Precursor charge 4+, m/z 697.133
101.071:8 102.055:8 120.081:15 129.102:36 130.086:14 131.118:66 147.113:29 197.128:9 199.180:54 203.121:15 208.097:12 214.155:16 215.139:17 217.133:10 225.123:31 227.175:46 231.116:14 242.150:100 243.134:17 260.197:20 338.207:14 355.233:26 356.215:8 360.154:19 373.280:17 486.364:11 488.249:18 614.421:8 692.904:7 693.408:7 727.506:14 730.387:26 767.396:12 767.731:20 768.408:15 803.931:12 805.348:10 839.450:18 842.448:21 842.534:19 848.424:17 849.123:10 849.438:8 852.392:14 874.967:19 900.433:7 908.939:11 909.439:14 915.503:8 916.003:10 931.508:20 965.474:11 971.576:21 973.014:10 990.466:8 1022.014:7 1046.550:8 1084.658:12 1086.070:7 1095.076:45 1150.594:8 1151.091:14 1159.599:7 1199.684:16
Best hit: LQLLEPFDKW(ox)DGKDLEDLQILIK
Probability correct: 70%
Not ruled out: n/a
Measured neutral mass: 2784.503 Da
Assignments:
* 101.07 = Q immonium
* 102.06 = E immonium
* 120.08 = F immonium
* 129.10 = y1-H2O
* 130.09 = y1-NH3
* 147.11 = y1
* 199.18 = internal LL-CO
* 214.16 = a2
* 215.14 = internal LE-CO
* 225.12 = b2-NH3
* 227.18 = internal LL
* 242.15 = b2
* 243.13 = internal LE
* 260.20 = y2
* 338.21 = b3-NH3
* 355.23 = b3
* 356.22 = internal LLE
* 360.15 = internal PFD
* 373.28 = y3
* 486.36 = y4
* 488.25 = internal PFDK
* 614.42 = y5
* 692.90 = y12(2+)
* 693.41 = y12(2+) iso1
* 727.51 = y6
* 730.39 = y18(3+)
* 805.35 = internal PFDKW(ox)D
* 842.45 = y14-H2O(2+)
* 842.53 = y7
* 915.50 = y15(2+)
* 916.00 = y15(2+) iso1
* 971.58 = y8
* 973.01 = y16(2+)
* 1046.55 = y17(2+)
* 1084.66 = y9
* 1086.07 = y18-H2O(2+)
* 1095.08 = y18(2+)
* 1151.09 = y19-NH3(2+)
* 1159.60 = y19(2+)
* 1199.68 = y10

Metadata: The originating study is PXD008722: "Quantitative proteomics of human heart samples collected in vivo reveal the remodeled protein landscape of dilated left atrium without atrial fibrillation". The origin of the sample is Homo sapiens. The sample: material: right atrium biopsy; clinical group: mitral valve regurgitation; fraction: 4. The proteins had been digested by trypsin. Precursors were fragmented using HCD; instrument: Q Exactive.